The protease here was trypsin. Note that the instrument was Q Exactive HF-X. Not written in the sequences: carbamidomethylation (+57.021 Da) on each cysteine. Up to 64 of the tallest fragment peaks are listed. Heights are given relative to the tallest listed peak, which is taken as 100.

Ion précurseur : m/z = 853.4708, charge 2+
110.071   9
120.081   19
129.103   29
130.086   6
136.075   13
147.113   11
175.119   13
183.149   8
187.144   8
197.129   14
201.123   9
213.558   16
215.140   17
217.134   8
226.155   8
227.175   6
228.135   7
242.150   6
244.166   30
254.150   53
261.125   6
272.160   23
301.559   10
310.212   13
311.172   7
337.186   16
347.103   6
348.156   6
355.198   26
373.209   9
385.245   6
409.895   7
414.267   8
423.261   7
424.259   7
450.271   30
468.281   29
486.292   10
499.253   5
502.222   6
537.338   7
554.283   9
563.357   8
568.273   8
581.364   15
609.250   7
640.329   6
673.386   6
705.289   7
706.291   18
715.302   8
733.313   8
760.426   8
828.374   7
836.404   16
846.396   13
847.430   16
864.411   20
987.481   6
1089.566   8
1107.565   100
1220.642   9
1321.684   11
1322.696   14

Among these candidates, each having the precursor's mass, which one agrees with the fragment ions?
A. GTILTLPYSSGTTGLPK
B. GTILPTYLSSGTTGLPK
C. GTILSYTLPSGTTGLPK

The answer is GTILTLPYSSGTTGLPK, option A.

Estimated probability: 99%
Assigned peaks: y11 = 1107.565 | b3-18 = 254.150 | y2 = 244.166 | y1-18 = 129.103 | b5-18 = 468.281 | b3 = 272.160 | internal TI = 215.140 | b6-18 = 581.364 | internal TI-18 = 197.129 | y13 iso1 = 1322.696 | Y immonium = 136.075 | y13 = 1321.684 | y1 = 147.113 | b5 = 486.292 | y12 = 1220.642 | y11^2 = 554.283 | internal TTGL = 373.209 | internal TI-28 = 187.144 | y4 = 414.267 | y11-18 = 1089.566 | y8 = 760.426 | y2-18 = 226.155 | y7 = 673.386 | b4 = 385.245 | internal PY = 261.125 | y1-17 = 130.086 | internal PYS = 348.156 | internal IL = 227.175